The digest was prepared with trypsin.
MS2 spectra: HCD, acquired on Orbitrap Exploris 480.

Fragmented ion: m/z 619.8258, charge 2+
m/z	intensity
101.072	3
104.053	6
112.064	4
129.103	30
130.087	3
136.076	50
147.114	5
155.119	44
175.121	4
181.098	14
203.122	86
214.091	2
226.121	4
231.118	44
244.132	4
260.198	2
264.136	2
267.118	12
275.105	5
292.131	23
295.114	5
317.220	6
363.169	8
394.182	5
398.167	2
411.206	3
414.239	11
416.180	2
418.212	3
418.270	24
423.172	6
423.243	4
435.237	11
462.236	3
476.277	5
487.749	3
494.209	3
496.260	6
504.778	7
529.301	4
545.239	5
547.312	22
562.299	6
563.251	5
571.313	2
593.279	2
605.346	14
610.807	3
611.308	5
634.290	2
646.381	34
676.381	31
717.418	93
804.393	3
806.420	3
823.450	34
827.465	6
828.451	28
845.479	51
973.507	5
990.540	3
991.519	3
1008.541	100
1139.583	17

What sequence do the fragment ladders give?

The neutral mass of the precursor (m/z 619.8258, 2+) is 1237.637 Da.

Series: y; read from: C-terminus; start: water plus a proton (19.018):
y1 147.114: +128.096 = K
y2 260.198: +113.084 = L/I
y3 317.220: +57.022 = G
y4 418.270: +101.050 = T
y5 547.312: +129.042 = E
y6 646.381: +99.069 = V
y7 717.418: +71.037 = A
y8 845.479: +128.061 = Q
y9 1008.541: +163.062 = Y
y10 1139.583: +131.042 = M
What is left from the last y ion to MH+: 99.06 = V

b ladder, starting at 1.007 for a proton, read from the N-terminus:
b2 231.118: +230.111 = a mass that would fit M + V
b3 394.182: +163.064 = Y
b5 593.279: +199.097 = a mass that would fit A + Q

Record: peptide VMYQAVETGLK, matched; mass 1237.638 Da, calculated. The ladders do not distinguish L from I.

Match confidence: 90%
Annotation: 101.072 is immonium Q, 104.053 is immonium M, 129.103 is y1-H2O, 130.087 is y1-NH3, 136.076 is immonium Y, 147.114 is y1, 203.122 is a2, 231.118 is b2, 260.198 is y2, 264.136 is int. YQ-CO, 267.118 is int. MY-CO, 292.131 is int. YQ, 295.114 is int. MY, 317.220 is y3, 363.169 is int. YQA, 394.182 is b3, 414.239 is y8-H2O(2+), 418.270 is y4, 423.172 is int. MYQ, 423.243 is y8(2+), 462.236 is int. YQAV, 494.209 is int. MYQA, 496.260 is y9-NH3(2+), 504.778 is y9(2+), 529.301 is y5-H2O, 547.312 is y5, 593.279 is b5, 646.381 is y6, 717.418 is y7, 827.465 is y8-H2O, 828.451 is y8-NH3, 845.479 is y8, 990.540 is y9-H2O, 991.519 is y9-NH3, 1008.541 is y9, 1139.583 is y10
Further peaks fit a co-eluting peptide: DGDKFAGIPYR, 2+, precursor 619.82. Ions: 175.121 is y1, 416.180 is b4, 435.237 is y3, 563.251 is b5, 605.346 is y5, 634.290 is b6, 676.381 is y6, 804.393 is b8, 823.450 is y7